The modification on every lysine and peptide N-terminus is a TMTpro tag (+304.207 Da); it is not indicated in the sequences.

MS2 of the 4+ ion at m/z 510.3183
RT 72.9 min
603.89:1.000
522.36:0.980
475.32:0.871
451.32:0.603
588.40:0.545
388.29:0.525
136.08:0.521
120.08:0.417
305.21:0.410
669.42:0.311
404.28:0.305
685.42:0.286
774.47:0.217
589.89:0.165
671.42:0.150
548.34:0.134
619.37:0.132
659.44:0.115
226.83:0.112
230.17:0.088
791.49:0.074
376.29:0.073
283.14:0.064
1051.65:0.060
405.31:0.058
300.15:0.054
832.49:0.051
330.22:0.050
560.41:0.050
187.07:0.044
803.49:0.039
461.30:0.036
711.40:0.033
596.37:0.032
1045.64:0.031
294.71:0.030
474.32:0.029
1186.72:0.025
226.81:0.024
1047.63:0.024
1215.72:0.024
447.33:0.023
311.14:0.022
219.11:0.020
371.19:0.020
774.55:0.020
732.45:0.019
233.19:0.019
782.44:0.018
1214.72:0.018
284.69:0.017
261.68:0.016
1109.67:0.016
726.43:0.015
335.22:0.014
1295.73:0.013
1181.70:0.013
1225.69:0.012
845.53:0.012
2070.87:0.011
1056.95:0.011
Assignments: y1 +K (451.32), y2 +A (522.36), y2(2+) (261.68), y3 +F (669.42), y3(2+) (335.22), y4 +Y (832.49), b1 +V (404.28), b2 +A (475.32), b3 +L (588.40), b4 +A (659.44), b5 +D (774.47), b6(2+) +K (603.89), b7(2+) +Y (685.42), a1 (376.29), a2 (447.33), a3 (560.41), int AD (187.07), int FA (219.11), int YF-CO (283.14), int LAD (300.15), int YF (311.14), int ALAD (371.19), int DK (548.34), int KY (596.37), int ADK (619.37), int DKY (711.40), int LADK (732.45), int ADKY (782.44), imm. F (120.08), imm. Y (136.08), cleaved tag (305.21)
First choice: VALADKYFAK
Certainty: 99%
Close rivals: none
Modifications: only the fixed ones; Formula: C78[13C]21H159N15[15N]6O23; Precursor mass error: -0.2 ppm; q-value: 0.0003; Order not fixed by the main ion series: none

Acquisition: The digestion used trypsin. Spectrometer: Orbitrap Fusion Lumos.